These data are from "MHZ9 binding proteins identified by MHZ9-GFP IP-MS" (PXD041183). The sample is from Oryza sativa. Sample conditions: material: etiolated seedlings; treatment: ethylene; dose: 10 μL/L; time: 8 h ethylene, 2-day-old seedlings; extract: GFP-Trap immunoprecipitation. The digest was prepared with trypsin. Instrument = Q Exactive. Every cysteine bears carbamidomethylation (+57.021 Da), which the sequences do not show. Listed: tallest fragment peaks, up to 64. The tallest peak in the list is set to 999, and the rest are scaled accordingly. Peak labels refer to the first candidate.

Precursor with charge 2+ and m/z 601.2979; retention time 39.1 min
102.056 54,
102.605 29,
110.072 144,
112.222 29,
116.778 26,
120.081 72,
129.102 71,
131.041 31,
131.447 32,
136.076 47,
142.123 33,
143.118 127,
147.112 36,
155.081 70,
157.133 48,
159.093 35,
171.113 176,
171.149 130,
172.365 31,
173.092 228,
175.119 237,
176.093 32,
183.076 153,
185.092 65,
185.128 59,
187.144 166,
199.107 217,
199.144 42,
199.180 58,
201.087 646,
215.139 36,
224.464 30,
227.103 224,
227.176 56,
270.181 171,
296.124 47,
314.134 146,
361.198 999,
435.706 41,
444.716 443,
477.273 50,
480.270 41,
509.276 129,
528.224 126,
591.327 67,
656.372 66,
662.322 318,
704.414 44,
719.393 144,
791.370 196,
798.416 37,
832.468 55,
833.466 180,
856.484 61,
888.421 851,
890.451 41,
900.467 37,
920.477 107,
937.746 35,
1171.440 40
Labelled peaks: y1 +R 175.119, y2 +W 361.198, y5 +SVD 662.322, y6 +E 791.370, y7 +P 888.421, y7^2 444.716, b2 +EA 201.087, y7-H2O^2 435.706, b2-H2O 183.076, a1 102.056, a2 173.092, AL-CO internal 157.133, AL internal 185.128, PE-CO internal 199.107, PE internal 227.103, PES-H2O internal 296.124, PES internal 314.134, immonium W 159.093
Assignment: EALPESVDWR
Confidence: high, 99%
Other contenders: n/a
Mods: none
Elemental formula: C53H80N14O18
Calculated mass: 1200.5775 Da
Backbone bonds with an ion: 6 of 9
Observed mass: 1200.581 Da
Peptide ends: one end was not made by the enzyme
Residues the ladder does not order: E1-A2, S6-D8